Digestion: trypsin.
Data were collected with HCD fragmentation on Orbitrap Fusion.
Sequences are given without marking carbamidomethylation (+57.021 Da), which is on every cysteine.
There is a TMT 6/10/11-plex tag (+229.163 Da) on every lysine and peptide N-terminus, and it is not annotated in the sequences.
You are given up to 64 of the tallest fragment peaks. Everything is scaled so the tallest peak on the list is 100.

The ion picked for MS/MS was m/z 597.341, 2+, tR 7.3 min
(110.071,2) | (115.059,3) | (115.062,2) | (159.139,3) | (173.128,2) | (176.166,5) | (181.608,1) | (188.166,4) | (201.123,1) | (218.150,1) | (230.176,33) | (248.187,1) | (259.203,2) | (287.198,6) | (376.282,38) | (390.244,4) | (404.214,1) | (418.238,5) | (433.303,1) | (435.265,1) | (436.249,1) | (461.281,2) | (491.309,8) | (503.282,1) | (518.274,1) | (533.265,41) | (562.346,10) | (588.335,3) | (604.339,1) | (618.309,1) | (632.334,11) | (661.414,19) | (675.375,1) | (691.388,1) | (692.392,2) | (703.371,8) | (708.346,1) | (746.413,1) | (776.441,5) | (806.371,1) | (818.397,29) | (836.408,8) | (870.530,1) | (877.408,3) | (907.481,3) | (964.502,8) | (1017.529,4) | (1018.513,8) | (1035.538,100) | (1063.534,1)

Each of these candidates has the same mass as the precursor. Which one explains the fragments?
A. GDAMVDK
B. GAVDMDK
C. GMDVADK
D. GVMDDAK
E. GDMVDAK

C, i.e. GMDVADK. Matching the b and y ions to the spectrum gives 5 for A, 5 for B, 11 for C, 5 for D and 7 for E.

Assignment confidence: 0.99
Matched peaks:
y1	376.282
y2	491.309
y3	562.346
y4	661.414
y5	776.441
y6	907.481
b1	287.198
b2	418.238
b3	533.265
b4	632.334
b5	703.371
b6	818.397
a1	259.203
a2	390.244
a4	604.339
a5	675.375
precursor-H2O++	588.335